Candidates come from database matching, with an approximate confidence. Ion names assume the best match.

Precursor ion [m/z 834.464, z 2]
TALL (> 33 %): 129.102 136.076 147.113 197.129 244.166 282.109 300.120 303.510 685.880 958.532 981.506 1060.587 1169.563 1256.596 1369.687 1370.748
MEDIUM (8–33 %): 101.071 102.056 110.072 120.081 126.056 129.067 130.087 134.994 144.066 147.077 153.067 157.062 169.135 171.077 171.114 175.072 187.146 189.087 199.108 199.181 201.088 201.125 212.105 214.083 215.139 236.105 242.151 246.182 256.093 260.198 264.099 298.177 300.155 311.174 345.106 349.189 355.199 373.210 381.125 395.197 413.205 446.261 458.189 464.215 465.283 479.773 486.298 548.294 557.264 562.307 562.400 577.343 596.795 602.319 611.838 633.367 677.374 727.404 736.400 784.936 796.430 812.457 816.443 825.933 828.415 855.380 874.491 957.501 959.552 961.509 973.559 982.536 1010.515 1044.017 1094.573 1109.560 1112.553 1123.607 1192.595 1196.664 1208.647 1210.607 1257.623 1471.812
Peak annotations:
  102.056 immonium E
  129.102 y1-18
  130.087 y1-17
  147.113 y1
  169.135 a2
  197.129 b2
  246.182 y2
  298.177 b3
  300.155 VAE internal
  311.174 PNV internal
  446.261 y4
  685.880 y13^2+
  727.404 y14-18^2+
  736.400 y14^2+
  784.936 y15^2+
  874.491 y8
  973.559 y9
  1010.515 b10
  1060.587 y10
  1123.607 b11
  1370.748 y13
  1471.812 y14
Matches:
  VPTPNVSVTDLVAEVK [near certain]
Calculated monoisotopic mass: 1666.9142 Da
Share of listed intensity explained: 26%
Backbone bonds with an ion: 11 of 15
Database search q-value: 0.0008
Protein match: Glyceraldehyde-3-phosphate dehydrogenase (gap, A0ABT6TRD7)
Residues: 234-249
Measured neutral mass: 1666.913 Da

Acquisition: Sample: Cohnella sp. Sample conditions: strain: 56 VKM B-36720; genome: JAZDQE000000000; material: culture supernatant (secretome); extract: in-gel tryptic digest. The peptides come from proteins digested with trypsin. Spectra were recorded on Q Exactive HF using HCD fragmentation.